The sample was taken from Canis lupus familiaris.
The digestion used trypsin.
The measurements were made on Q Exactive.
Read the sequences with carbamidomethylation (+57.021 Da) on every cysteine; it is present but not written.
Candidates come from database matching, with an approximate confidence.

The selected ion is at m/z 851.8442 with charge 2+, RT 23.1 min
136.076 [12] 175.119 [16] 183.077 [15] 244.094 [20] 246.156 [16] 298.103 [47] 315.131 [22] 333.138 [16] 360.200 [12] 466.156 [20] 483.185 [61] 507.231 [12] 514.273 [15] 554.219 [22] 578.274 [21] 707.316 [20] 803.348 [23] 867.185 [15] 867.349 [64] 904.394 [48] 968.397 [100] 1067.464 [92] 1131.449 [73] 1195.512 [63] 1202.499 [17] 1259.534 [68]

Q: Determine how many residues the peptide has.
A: Residues: 15.

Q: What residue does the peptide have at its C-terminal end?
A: That is arginine (R).

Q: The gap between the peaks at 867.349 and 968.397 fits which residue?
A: Here the gap is 101.048, a match for threonine (T) with its residue mass of 101.048.

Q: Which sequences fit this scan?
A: EADQGAYTCEAM[Oxidation]NAR (firm)

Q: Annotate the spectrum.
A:
- 968.397: y8
- 1067.464: y9-CH4SO
- 1131.449: y9
- 867.349: y7
- 1195.512: y11-CH4SO
- 483.185: b5-H2O
- 904.394: y8-CH4SO
- 298.103: b3-H2O
- 803.348: y7-CH4SO
- 554.219: b6-H2O
- 315.131: int(ADQ)
- 578.274: y5
- 707.316: y6
- 244.094: int(DQ)
- 1202.499: y10
- 246.156: y2
- 175.119: y1
- 183.077: b2-H2O
- 514.273: y5-CH4SO
- 360.200: y3
- 507.231: y4
- 136.076: Imm-Y

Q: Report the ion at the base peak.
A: m/z: 968.397 | Ion: y8 | Description: the last 8 residues (TCEAMNAR), charge 1+

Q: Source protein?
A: Basement membrane-specific heparan sulfate proteoglycan core protein (HSPG2, A0A8C0RAX9), residues 410 to 424; it is shared, with other genes numbering 1.

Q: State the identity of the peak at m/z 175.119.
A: The m/z 175.119 peak is y1, meaning the last residue (R), charge 1+.